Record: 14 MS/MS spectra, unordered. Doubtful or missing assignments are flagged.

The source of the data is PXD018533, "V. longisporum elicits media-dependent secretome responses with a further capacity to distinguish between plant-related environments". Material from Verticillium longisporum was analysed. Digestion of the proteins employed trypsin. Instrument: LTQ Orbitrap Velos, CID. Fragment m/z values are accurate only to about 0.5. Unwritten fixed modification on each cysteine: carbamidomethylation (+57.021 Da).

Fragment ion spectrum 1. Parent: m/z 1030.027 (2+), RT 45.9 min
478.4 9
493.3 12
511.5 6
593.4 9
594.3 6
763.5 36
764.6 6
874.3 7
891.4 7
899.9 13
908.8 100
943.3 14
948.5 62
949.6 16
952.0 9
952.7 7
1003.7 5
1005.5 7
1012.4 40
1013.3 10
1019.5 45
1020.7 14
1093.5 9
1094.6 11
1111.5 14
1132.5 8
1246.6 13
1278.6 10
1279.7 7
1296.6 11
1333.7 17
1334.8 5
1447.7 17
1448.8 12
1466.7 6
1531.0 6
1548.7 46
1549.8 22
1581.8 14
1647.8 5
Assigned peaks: 478.4 [y3 +W(+31.99)LK], 593.4 [y4 +D], 763.5 [y6 +GL], 891.4 [y7 +Q], 948.5 [y8 +G], 1019.5 [y9 +A], 1132.5 [y10 +I], 1246.6 [y11 +N], 1333.7 [y12 +S], 1447.7 [y13 +N], 1548.7 [y14 +T], 1647.8 [y15 +V], 908.8 [y17^2+ +PA], 952.0 [y18^2+ +S], 511.5 [b6], 1111.5 [b12], 1296.6 [b14 +GQ], 1466.7 [b16 +GL], 1581.8 [b17 +D], 874.3 [y7-17], 493.3 [b6-18], 1093.5 [b12-18], 1094.6 [b12-17], 1278.6 [b14-18], 764.6 [y6 13C], 949.6 [y8 13C], 1334.8 [y12 13C], 1448.8 [y13 13C], 1549.8 [y14 13C]
ID: VGSPAVTNSNIAGQGLDW(+31.99)LK (0.90)
Molecular formula: C89H143N25O31

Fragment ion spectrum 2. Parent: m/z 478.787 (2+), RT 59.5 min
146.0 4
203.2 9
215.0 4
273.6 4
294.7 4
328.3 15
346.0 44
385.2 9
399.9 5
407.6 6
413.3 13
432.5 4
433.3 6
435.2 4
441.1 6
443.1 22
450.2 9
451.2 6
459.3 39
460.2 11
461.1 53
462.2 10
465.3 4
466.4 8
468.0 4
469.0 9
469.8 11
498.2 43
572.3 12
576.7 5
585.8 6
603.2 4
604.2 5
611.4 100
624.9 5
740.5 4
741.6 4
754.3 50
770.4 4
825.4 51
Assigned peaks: 203.2 [y2 +AL], 346.0 [y3 +E(+14.02)], 459.3 [y4 +L], 572.3 [y5 +I], 385.2 [b4], 498.2 [b5 +I], 611.4 [b6 +L], 754.3 [b7 +E(+14.02)], 825.4 [b8 +A], 441.1 [y4-18], 469.8 [p-18^2+], 460.2 [y4 13C]
ID: IAAEILE(+14.02)AL (0.90)
Molecular formula: C44H77N9O14

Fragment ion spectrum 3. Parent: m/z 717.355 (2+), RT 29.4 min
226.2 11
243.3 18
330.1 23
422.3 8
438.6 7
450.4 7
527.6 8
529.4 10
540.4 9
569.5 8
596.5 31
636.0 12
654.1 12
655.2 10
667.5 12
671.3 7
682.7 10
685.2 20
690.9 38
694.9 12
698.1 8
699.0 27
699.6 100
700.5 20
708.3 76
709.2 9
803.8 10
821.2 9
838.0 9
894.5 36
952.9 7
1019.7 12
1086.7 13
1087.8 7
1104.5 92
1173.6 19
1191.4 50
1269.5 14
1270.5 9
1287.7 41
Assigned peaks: 422.3 [y3 +GW(+31.99)K], 667.5 [y6 +ASS], 894.5 [y8 +NL], 1104.5 [y10 +PI], 1191.4 [y11 +S], 243.3 [b2 +NQ], 330.1 [b3 +S], 540.4 [b5 +PI], 654.1 [b6 +N], 1287.7 [b12], 1173.6 [y11-18], 226.2 [b2-17], 1269.5 [b12-18], 596.5 [y5 or y11^2+], 708.3 [p-18^2+], 1270.5 [b12-18 13C]
ID: NQSPINLASSGW(+31.99)K (0.85)
Molecular formula: C61H96N18O22

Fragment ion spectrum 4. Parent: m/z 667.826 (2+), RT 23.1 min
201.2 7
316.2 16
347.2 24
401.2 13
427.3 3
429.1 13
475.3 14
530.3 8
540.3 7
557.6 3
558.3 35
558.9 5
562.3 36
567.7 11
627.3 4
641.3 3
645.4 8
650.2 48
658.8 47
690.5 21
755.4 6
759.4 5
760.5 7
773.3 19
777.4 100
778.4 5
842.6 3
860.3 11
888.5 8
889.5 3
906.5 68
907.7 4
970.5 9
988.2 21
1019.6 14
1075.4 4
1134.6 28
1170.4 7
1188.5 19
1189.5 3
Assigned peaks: 347.2 [y3 +SLK], 475.3 [y4 +Q], 562.3 [y5 +S], 690.5 [y6 +Q], 777.4 [y7 +S], 906.5 [y8 +Q(+0.98)], 1019.6 [y9 +L], 1134.6 [y10 +D], 567.7 [y10^2+], 201.2 [b2 +AE], 316.2 [b3 +D], 429.1 [b4 +L], 558.3 [b5 +Q(+0.98)], 645.4 [b6 +S], 773.3 [b7 +Q], 860.3 [b8 +S], 1075.4 [b10 +QS], 1188.5 [b11 +L], 759.4 [y7-18], 760.5 [y7-17], 888.5 [y8-18], 558.9 [y10-18^2+], 540.3 [b5-18], 627.3 [b6-18], 755.4 [b7-18], 970.5 [b9-18], 1170.4 [b11-18], 401.2 [a4], 530.3 [a5], 658.8 [p-18^2+], 778.4 [y7 13C], 907.7 [y8 13C], 1189.5 [b11 13C]
ID: AEDLQ(+0.98)SQSQSLK (0.99)
Molecular formula: C54H91N15O24
Protein's organism: Verticillium longisporum

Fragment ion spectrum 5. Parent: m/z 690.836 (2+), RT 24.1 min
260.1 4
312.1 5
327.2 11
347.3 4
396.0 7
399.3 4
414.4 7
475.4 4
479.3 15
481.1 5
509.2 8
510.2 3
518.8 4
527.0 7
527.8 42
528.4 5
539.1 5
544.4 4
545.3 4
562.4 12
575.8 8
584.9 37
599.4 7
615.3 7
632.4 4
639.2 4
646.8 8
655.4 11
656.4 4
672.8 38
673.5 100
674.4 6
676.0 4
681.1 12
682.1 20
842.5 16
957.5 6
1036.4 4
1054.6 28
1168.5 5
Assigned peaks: 312.1 [y2 +HR], 399.3 [y3 +S], 528.4 [y4 +E], 599.4 [y5 +A], 842.5 [y7 +GW], 957.5 [y8 +N(+0.98)], 479.3 [y8^2+], 1054.6 [y9 +P], 527.8 [y9^2+], 1168.5 [y10 +N], 584.9 [y10^2+], 327.2 [b3 +VIN], 575.8 [y10-18^2+], 682.1 [p-18^2+]
ID: VINPN(+0.98)GWAESHR (0.99)
Molecular formula: C60H89N19O19

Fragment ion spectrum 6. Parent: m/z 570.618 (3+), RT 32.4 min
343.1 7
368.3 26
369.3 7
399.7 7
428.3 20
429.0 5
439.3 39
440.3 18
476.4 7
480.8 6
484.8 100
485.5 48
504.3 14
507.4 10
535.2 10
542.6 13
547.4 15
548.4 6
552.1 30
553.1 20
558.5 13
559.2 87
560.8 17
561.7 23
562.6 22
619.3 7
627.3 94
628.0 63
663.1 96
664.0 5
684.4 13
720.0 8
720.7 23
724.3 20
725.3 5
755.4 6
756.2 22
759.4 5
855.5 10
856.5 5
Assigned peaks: 547.4 [y4], 684.4 [y5 +H], 399.7 [y6^2+ +N], 484.8 [y8^2+ +IG], 542.6 [y9^2+ +D], 663.1 [y12^2+ +AIG], 720.0 [y13^2+ +N], 755.4 [y14^2+ +A], 504.3 [y14^3+], 368.3 [b4-18], 439.3 [b5-18], 724.3 [b8-18], 759.4 [b15-18^2+], 428.3 [b9^2+ or y7^2+], 627.3 [b7 or y11^2+], 855.5 [y7 or b9], 548.4 [y4 13C]
ID: Q(+0.98)AANAIGDIGNHCIVR (0.60) / QAAN(+0.98)AIGDIGNHCIVR (0.30)
These differ only in where the modification sits.
Protein's organism: Verticillium longisporum

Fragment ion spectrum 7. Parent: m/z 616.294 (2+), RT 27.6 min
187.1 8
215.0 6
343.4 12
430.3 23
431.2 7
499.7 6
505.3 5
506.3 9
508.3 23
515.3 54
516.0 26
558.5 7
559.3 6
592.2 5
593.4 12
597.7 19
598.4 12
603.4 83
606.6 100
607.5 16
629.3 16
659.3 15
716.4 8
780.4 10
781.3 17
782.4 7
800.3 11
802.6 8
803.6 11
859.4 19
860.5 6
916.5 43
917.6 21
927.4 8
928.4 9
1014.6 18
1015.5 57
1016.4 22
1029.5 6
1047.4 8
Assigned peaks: 506.3 [y4], 603.4 [y5 +P], 716.4 [y6 +L], 803.6 [y7 +S], 1047.4 [y9 +DE], 629.3 [b6], 928.4 [b9 +PN(+0.98)S], 515.3 [y9-18^2+]
ID: ALDESLPN(+0.98)SER (0.90)
Molecular formula: C50H82N14O22

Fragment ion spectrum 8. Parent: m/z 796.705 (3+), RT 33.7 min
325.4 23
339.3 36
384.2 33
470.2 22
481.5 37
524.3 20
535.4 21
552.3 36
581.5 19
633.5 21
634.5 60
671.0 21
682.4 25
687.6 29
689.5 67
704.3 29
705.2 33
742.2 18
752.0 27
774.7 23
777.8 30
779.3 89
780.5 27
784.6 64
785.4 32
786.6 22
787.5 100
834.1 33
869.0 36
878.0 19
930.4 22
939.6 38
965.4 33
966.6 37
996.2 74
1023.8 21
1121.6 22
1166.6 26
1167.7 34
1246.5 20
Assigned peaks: 634.5 [y6], 705.2 [y7 +A], 939.6 [y9 +YA], 1246.5 [y12 +SYG], 930.4 [y17^2+], 1023.8 [y19^2+ +DA], 689.5 [b6], 878.0 [b16^2+], 1121.6 [b21^2+], 687.6 [y7-18], 777.8 [y15-18^2+], 325.4 [b3-18], 869.0 [b16-18^2+]
ID: QTLDACKPEVSYGYAADGN(+0.98)SIK (0.80)

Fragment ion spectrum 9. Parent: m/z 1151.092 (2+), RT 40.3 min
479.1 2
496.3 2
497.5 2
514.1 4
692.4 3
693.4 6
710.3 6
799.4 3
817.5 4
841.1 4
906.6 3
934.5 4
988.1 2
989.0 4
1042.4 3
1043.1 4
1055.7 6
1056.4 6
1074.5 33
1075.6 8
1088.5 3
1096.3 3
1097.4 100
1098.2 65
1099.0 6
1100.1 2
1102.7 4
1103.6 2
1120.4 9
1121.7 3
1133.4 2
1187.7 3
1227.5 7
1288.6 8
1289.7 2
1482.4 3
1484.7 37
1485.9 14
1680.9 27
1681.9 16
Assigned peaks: -
ID: none found

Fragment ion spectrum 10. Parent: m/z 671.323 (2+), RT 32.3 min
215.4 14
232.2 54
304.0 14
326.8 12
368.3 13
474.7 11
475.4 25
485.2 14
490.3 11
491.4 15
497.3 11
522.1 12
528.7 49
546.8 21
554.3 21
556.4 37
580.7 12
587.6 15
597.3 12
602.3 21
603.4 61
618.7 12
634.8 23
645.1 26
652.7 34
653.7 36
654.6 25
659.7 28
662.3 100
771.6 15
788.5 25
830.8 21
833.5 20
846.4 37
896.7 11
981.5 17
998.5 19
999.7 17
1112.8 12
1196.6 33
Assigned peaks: 232.2 [y2 +GR], 603.4 [y5 +Q(+0.98)IE], 788.5 [y7 +NA], 998.5 [y9 +PI], 554.3 [b5], 981.5 [b9], 662.3 [p-18^2+]
ID: DNNPINAQ(+0.98)IEGR (0.50) / DNNPIN(+0.98)AQIEGR (0.45)
These differ only in where the modification sits.

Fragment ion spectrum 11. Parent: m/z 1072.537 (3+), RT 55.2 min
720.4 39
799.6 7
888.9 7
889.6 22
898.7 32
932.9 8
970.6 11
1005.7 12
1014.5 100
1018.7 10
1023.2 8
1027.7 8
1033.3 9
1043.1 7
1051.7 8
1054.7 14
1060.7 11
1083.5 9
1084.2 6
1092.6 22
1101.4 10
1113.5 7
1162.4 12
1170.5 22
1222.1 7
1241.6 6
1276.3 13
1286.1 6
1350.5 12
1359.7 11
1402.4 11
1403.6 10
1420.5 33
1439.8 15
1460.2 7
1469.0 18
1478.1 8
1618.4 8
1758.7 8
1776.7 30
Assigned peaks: 1014.5 [y9], 1113.5 [y10 +V], 1170.5 [y11 +G], 1241.6 [y12 +A], 1439.8 [y14 +PT], 720.4 [y14^2+], 799.6 [y16^2+ +GT], 898.7 [y18^2+ +PT], 970.6 [y20^2+ +GS], 1027.7 [y21^2+ +N], 1359.7 [y26^2+], 1033.3 [b9], 1162.4 [b10 +E], 1276.3 [b11 +N], 1420.5 [b13 +GS], 1776.7 [b17], 888.9 [b17^2+], 1023.2 [b20^2+ +PTA], 1051.7 [b21^2+ +G], 1101.4 [b22^2+ +V], 1478.1 [b29^2+], 889.6 [y18-18^2+], 932.9 [y19-18^2+], 1222.1 [y24-18^2+], 1286.1 [y25-18^2+], 1350.5 [y26-18^2+], 1758.7 [b17-18], 1043.1 [b21-18^2+], 1469.0 [b29-18^2+], 1083.5 [y22-17^2+ or y22-18^2+]
ID: N(+0.98)GIVIEQDYENGSPTGTPTAGVPITDLTINK (0.70) / NGIVIEQDYEN(+0.98)GSPTGTPTAGVPITDLTINK (0.10)
These differ only in where the modification sits.

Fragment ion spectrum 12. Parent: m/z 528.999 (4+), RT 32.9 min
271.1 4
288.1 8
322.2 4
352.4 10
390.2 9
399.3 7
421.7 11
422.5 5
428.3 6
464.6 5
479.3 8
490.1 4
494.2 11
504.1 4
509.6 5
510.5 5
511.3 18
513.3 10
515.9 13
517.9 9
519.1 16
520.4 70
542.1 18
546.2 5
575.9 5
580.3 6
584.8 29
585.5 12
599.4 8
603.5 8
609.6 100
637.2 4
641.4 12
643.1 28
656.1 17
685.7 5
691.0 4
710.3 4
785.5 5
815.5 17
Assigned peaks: 399.3 [y3 +SHR], 599.4 [y5 +AE], 785.5 [y6 +W], 421.7 [y7^2+ +G], 479.3 [y8^2+ +N(+0.98)], 352.4 [y9^3+ +P], 584.8 [y10^2+ +N], 641.4 [y11^2+ +I], 691.0 [y12^2+ +V], 542.1 [y14^3+ +DK], 609.6 [y16^3+ +SD], 643.1 [y17^3+ +T], 288.1 [b2 +WT], 490.1 [b4 +SD], 511.3 [y4-17], 815.5 [b7-17], 656.1 [b12-18^2+]
ID: WTSDDKVINPN(+0.98)GWAESHR (0.85) / WTSDDKVIN(+0.98)PNGWAESHR (0.10)
These differ only in where the modification sits.
Molecular formula: C92H133N27O31

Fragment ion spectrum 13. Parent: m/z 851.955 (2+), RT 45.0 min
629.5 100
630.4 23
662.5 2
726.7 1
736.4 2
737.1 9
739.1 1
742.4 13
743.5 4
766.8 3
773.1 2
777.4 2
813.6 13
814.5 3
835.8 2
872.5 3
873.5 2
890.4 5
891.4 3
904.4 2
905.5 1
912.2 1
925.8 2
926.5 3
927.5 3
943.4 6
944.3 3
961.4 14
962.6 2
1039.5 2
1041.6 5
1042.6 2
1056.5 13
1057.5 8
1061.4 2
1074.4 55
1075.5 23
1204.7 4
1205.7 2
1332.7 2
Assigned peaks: 629.5 [y6], 742.4 [y7 +I], 813.6 [y8 +A], 926.5 [y9 +I], 1041.6 [y10 +D], 1204.7 [y11 +Y], 766.8 [y14^2+ +GE(+14.02)Q], 777.4 [b7], 890.4 [b8 +I], 961.4 [b9 +A], 1074.4 [b10 +I], 872.5 [b8-18], 943.4 [b9-18], 1056.5 [b10-18], 630.4 [y6 13C], 743.5 [y7 13C], 814.5 [y8 13C], 891.4 [b8 13C], 962.6 [b9 13C], 1042.6 [y10 13C], 1075.5 [b10 13C], 1205.7 [y11 13C]
ID: GLGE(+14.02)QYDIAIPSGQLK (0.85)
Molecular formula: C76H123N19O25

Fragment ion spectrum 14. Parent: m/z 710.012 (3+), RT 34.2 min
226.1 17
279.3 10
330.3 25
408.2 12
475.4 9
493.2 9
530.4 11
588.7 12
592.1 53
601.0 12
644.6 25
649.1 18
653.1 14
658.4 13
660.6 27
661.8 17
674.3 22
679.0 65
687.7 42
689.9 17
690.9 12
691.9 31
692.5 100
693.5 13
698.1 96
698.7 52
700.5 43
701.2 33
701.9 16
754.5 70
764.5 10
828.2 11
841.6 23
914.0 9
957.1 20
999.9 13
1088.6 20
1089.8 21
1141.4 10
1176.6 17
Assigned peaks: 754.5 [y6], 841.6 [y7 +S], 957.1 [y18^2+], 330.3 [b3 +SQN], 530.4 [b5 +Q(+0.98)A], 658.4 [b6 +Q], 601.0 [b12^2+], 644.6 [b13^2+ +S], 687.7 [b14^2+ +S], 649.1 [y12-18^2+], 592.1 [b12-18^2+], 679.0 [b14-18^2+]
ID: SQNQ(+0.98)AQVGTLTASSPPYSYK (0.30) / SQN(+0.98)QAQVGTLTASSPPYSYK (0.25) / SQNQAQ(+0.98)VGTLTASSPPYSYK (0.15) / SQ(+0.98)NQAQVGTLTASSPPYSYK (0.10)
These differ only in where the modification sits.